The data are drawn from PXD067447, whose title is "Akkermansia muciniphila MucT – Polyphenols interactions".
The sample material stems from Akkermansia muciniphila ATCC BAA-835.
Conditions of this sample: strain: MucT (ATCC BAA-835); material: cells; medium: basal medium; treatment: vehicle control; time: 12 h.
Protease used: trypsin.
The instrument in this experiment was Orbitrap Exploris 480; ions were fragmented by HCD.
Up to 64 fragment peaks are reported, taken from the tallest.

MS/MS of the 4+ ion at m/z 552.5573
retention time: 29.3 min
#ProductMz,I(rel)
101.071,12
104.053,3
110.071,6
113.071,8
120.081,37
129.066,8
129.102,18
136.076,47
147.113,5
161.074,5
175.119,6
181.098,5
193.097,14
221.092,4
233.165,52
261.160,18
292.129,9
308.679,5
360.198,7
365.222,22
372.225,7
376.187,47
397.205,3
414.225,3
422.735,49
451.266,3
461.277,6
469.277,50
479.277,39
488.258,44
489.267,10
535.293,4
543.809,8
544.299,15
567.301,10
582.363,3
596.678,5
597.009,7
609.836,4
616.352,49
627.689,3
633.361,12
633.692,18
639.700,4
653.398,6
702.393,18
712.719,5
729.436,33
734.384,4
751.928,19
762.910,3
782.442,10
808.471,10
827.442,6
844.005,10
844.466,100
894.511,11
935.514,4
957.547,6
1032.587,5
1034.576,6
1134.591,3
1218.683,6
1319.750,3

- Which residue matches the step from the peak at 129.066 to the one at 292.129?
  Delta = 163.063; match: tyrosine (Y) (residue mass 163.063).

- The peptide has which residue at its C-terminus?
  Lysine (K).

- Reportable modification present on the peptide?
  No, there is none to report.

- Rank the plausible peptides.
  AGYQTAIVGKWHLEAIPPGAK (prob. 99%)

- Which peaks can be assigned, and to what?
  101.071 a2, 110.071 imm(H), 129.066 b2, 129.102 y1-H2O, 136.076 imm(Y), 147.113 y1, 292.129 b3, 372.225 y4, 469.277 y5, 582.363 y6, 596.678 y17^3, 597.009 y17^3 iso1, 609.836 y11^2, 653.398 y7, 702.393 y13^2, 712.719 y20^3, 751.928 y14^2, 782.442 y8, 808.471 y15^2, 894.511 y17^2, 1032.587 y10

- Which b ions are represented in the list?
  b2 and b3.

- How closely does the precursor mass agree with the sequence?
  Theory gives m/z 552.5547; the error is then +4.6 ppm.

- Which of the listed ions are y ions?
  y1, y4, y5, y6, y7, y8, y10, y11, y13, y14, y15, y17 and y20.

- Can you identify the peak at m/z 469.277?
  The ion observed at m/z 469.277 is y5. It represents the last 5 residues (PPGAK), charge 1+.